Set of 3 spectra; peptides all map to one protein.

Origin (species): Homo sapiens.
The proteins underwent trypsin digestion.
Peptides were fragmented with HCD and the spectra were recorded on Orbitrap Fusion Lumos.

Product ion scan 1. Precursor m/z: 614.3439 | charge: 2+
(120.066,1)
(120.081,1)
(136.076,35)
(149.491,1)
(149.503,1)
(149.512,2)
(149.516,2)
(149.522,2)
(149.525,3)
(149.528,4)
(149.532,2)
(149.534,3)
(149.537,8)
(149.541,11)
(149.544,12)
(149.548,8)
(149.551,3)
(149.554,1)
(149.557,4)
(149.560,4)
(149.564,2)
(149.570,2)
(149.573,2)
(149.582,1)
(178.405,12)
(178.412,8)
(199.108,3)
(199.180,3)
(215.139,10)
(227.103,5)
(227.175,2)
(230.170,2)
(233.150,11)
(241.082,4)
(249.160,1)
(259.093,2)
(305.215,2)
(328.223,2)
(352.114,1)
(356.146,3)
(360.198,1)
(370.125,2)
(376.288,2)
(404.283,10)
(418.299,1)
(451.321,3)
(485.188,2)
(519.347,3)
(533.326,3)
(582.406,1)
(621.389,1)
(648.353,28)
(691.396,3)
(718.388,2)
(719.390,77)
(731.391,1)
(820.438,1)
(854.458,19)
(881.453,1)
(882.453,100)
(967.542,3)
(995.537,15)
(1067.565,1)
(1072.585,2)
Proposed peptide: [+304.2071]-VEDAYILT (almost certain, 99%)
Explained peaks:
120.066,y1
136.076,imm Y
199.180,IL-CO internal
215.139,y2-H2O
227.175,IL internal
233.150,y2
305.215,intact tag
328.223,y3-H2O
376.288,a1
404.283,b1
533.326,b2
648.353,b3
691.396,a4
719.390,b4
854.458,a5
882.453,b5
967.542,a6
995.537,b6

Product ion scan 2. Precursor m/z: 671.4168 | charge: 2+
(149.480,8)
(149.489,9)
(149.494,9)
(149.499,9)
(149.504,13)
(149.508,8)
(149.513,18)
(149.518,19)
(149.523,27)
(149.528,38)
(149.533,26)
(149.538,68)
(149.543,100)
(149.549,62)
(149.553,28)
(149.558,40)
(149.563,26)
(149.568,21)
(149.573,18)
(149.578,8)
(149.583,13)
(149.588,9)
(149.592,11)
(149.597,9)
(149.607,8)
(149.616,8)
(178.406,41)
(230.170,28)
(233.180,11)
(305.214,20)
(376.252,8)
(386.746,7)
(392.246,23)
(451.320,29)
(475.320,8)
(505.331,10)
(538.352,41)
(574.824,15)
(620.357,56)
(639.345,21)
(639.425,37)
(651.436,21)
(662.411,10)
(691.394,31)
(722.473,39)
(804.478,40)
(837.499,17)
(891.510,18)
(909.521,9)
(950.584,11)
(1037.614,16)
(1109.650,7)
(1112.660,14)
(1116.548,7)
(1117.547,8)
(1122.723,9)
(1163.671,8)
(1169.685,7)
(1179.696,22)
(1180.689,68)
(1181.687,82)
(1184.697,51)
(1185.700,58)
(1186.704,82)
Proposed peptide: [+304.2071]-SLDALSK[+304.2071] (almost certain, 99%)
Explained peaks:
305.214,intact tag
392.246,b1
451.320,y1
505.331,b2
538.352,y2
620.357,b3
651.436,y3
662.411,p-H2O(2+)
691.394,b4
722.473,y4
804.478,b5
837.499,y5
891.510,b6
950.584,y6

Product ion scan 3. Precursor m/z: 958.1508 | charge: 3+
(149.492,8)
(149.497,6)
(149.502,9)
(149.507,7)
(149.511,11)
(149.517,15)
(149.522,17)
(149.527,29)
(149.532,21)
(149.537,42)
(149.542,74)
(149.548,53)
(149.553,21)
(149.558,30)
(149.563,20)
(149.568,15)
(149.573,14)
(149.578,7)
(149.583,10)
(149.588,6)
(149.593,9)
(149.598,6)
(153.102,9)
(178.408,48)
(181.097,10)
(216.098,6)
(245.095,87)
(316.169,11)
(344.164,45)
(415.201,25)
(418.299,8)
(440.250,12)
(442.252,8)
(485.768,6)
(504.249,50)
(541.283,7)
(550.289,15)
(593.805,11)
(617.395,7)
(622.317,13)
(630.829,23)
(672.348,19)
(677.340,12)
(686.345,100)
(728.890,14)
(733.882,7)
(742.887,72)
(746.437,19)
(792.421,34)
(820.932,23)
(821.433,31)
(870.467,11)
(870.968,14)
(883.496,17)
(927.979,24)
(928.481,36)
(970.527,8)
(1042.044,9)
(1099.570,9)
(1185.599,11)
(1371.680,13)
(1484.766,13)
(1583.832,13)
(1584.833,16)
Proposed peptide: [+304.2071]-IQAEHSESGQLVGVDLNTGEPM[+15.9949]VAA (almost certain, 98%)
Explained peaks:
344.164,PM[+15.9949]V internal
415.201,PM[+15.9949]VA internal
418.299,b1
440.250,y5-CH4SO
442.252,b5(2+)
485.768,b6(2+)
504.249,y5
541.283,b7-H2O(2+)
550.289,b7(2+)
593.805,b8(2+)
617.395,b3
622.317,b9(2+)
677.340,b10-H2O(2+)
686.345,b10(2+)
733.882,b11-H2O(2+)
742.887,b11(2+)
746.437,b4
792.421,b12(2+)
820.932,b13(2+)
821.433,b13(2+)+i
870.467,b14(2+)
870.968,b14(2+)+i
883.496,b5
927.979,b15(2+)
928.481,b15(2+)+i
970.527,b6
1099.570,b7
1371.680,b10
1484.766,b11
1583.832,b12
1584.833,b12+i

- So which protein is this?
  T-complex protein 1 subunit zeta (CCT6A, P40227).

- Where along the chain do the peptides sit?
  VEDAYILT (225-232), SLDALSK (301-307), IQAEHSESGQLVGVDLNTGEPMVAA (466-490).

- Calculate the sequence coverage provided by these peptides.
  8% of the protein: 40 of 531 residues.